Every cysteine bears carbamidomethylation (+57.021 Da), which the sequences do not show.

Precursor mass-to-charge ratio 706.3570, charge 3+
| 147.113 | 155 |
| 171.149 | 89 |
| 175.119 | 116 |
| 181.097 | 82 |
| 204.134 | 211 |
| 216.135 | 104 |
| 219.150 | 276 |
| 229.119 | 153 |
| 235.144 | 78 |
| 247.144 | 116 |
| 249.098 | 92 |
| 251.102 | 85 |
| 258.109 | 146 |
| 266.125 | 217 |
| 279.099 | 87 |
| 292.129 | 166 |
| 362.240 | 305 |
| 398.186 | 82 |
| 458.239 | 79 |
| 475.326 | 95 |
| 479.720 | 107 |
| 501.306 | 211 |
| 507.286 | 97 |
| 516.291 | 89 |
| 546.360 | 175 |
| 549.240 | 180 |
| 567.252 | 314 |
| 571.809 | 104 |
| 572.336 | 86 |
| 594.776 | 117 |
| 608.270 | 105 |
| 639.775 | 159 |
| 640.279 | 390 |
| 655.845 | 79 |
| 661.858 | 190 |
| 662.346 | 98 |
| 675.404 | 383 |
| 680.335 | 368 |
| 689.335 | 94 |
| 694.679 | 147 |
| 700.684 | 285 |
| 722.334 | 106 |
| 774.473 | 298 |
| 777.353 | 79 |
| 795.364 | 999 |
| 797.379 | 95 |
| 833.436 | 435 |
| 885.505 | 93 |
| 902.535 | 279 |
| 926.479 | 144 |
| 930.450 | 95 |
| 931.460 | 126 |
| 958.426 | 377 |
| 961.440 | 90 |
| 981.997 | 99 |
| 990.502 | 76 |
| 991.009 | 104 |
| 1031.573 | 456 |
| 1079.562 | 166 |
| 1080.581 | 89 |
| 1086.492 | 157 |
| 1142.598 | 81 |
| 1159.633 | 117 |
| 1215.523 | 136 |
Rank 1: HQDSVLDYQEQVEAISKK
Certainty: 99%
Mods: none
Molecular formula: C91H145N25O33
Monoisotopic mass: 2116.0437 Da
Mass error: +2.6 ppm
Matched intensity: 68%
Source protein: Paramyosin (WBGene00113196, A0A2A6BN72)
Location: 126-143
Order not shown by the fragments: D3-V5, S16-K17
Peaks accounted for: b7+ = 795.364; y9+ = 1031.573; y6+ = 675.404; b8+ = 958.426; b6+ = 680.335; b5+ = 567.252; y3+ = 362.240; y7+ = 774.473; p-NH3+++ = 700.684; y8+ = 902.535; b2+ = 266.125; y11++ = 661.858; b5-H2O+ = 549.240; y5+ = 546.360; internal-YQ = 292.129; b9+ = 1086.492; y1+ = 147.113; internal-LD = 229.119; internal-QE = 258.109; y16++ = 926.479; b10+ = 1215.523; y10+ = 1159.633; b8++ = 479.720; b10++ = 608.270; y10-NH3++ = 571.809; internal-SK = 216.135; y17++ isotope = 991.009; y17-NH3++ = 981.997; y9-H2O++ = 507.286; y4+ = 475.326; y8-NH3+ = 885.505; b2-NH3+ = 249.098; y9++ = 516.291; internal-DY = 279.099; internal-DY-CO = 251.102; b7++ = 398.186; y10-NH3+ = 1142.598; b7-H2O+ = 777.353; y17++ = 990.502

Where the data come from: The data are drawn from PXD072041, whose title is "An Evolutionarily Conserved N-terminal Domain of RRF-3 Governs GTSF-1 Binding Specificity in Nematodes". Species listed for the study: Caenorhabditis briggsae and Pristionchus pacificus. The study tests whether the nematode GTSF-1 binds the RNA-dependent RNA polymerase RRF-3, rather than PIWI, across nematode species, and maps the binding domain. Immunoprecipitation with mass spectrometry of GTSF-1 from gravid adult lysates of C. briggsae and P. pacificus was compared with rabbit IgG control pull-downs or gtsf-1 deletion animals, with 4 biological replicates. Sample conditions: material: whole animals (gravid adults); genotype: wild type; treatment: IgG control (rabbit IgG); time: adult; extract: immunoprecipitation. Protein digestion was performed with trypsin. MS instrument: Q Exactive Plus | fragmentation: HCD.